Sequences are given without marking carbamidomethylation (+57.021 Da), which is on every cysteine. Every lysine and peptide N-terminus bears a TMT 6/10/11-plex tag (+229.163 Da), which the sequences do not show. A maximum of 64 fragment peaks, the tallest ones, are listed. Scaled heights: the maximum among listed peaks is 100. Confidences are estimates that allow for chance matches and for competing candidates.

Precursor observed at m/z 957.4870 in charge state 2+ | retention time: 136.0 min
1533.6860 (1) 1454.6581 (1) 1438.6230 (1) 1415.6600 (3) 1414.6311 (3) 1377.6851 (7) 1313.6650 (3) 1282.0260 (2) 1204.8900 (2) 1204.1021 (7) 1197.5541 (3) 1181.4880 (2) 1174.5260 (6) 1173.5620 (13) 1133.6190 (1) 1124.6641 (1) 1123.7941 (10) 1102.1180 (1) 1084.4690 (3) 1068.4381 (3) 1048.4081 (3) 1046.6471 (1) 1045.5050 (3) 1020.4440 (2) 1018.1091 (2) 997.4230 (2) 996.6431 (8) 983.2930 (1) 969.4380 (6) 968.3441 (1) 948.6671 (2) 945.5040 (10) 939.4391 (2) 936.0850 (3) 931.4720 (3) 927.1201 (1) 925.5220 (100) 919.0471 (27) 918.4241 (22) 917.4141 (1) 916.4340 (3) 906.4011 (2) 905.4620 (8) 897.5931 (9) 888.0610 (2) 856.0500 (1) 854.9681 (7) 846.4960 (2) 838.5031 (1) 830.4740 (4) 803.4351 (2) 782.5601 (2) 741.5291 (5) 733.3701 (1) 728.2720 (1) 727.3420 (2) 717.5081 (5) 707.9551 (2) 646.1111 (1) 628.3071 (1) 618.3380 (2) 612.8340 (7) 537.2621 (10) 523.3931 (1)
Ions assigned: y4 (537.26) | b4 (618.34) | b6 (830.47) | b7 (945.50) | y8 (969.44) | y9-CH4SO (1020.44) | y9 (1084.47) | y10 (1197.55) | b11-CH4SO (1313.67) | b11 (1377.69) | y13 (1454.66)
Proposed sequence: MVSAVLN(deam)GM(ox)LDQSFR (fairly confident)
Mods: deamidation on N7 and oxidation on M9 | Elemental formula: C79[13C]4H137N20[15N]O26S2 | Precursor mass error: +0.3 ppm | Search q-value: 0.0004 | Protein: DNA-dependent protein kinase catalytic subunit (PRKDC, P78527) | Organism: Homo sapiens | Neutral mass: 1912.959 Da | Order taken from the database: M1-V2, S3-A4, G8-D11, Q12-R15

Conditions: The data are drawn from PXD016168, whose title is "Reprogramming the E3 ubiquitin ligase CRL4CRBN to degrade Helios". Species: Homo sapiens. Sample details: run type: fraction series; strain: Jurkat; material: cells; health: T-cell acute lymphoblastic leukemia cell line; time: 4 hours; tmt channels: vehicle (DMSO) x3, ALV1 1 µM, ALV2 1 µM; fraction: 4. The proteins had been digested by trypsin. These are CID spectra acquired on Orbitrap Fusion Lumos.